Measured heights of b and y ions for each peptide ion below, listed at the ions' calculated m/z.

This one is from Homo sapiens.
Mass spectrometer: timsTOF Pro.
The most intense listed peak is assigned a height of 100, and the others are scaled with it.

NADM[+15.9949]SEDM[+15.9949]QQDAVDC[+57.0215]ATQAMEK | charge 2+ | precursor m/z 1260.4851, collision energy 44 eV
407.196   68 (y3)
478.233   100 (y4)
535.182   55 (b5)
707.339   81 (y6)
779.251   96 (b7)
938.407   62 (y8)
1053.434   43 (y9)
1582.563   7 (b14)

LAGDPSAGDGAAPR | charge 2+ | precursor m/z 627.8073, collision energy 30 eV
242.150   37 (b3)
272.172   40 (y2)
343.209   45 (y3)
357.177   57 (b4)
471.267   20 (y5)
586.294   46 (y6)
612.299   36 (b7)
643.316   27 (y7)
714.353   21 (y8)
784.347   14 (b9)
801.385   25 (y9)
898.438   100 (y10)
912.406   14 (b11)
983.443   8 (b12)
1013.465   14 (y11)
1070.486   24 (y12)

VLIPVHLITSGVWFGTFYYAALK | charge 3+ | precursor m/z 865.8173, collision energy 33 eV
683.845   100 (y11++)
708.424   72 (b13++)
772.508   66 (b7)
885.592   28 (b8)
1130.693   53 (b11)
1229.762   53 (b12)

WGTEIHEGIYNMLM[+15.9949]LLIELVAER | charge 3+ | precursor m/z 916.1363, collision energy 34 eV
304.162   96 (y2)
375.199   27 (y3)
474.267   56 (y4)
528.327   38 (y9++)
587.351   62 (y5)
601.844   61 (y10++)
650.801   100 (b11++)
658.386   25 (y11++)
716.394   33 (y6)
829.478   36 (y7)
846.381   57 (b14++)
902.923   40 (b15++)
942.562   45 (y8)
947.512   18 (y16++)
959.466   38 (b16++)
1023.489   14 (b9)
1055.646   47 (y9)
1080.529   13 (b18++)
1202.681   26 (y10)
1222.124   44 (b21++)
1431.636   21 (b12)

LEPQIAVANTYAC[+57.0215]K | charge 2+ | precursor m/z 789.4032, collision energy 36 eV
307.143   34 (y2)
378.181   26 (y3)
468.245   28 (b4)
541.244   29 (y4)
581.329   69 (b5)
642.292   38 (y5)
652.366   45 (b6)
751.435   33 (b7)
756.334   100 (y6)
822.472   26 (b8)
827.372   70 (y7)
926.440   10 (y8)
997.477   10 (y9)
1037.563   39 (b10)
1110.561   40 (y10)
1335.673   5 (y12)

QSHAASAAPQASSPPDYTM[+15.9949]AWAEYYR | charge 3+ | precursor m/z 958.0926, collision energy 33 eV
475.228   100 (b10++)
510.746   73 (b11++)
597.779   97 (b13++)
701.325   79 (y5)
724.337   80 (b8)
833.876   66 (b17++)
839.864   77 (y13++)
883.380   68 (y14++)
887.405   58 (y6)
926.896   78 (y15++)
958.442   26 (y7)
1121.995   40 (b22++)
1194.550   84 (b13)
1206.525   55 (y9)

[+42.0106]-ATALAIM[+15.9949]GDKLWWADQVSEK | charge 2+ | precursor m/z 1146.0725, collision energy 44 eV
705.341   48 (y6)
730.380   82 (b7)
776.378   62 (y7)
1148.537   100 (y9)
1515.766   36 (b13)
1701.831   58 (b15)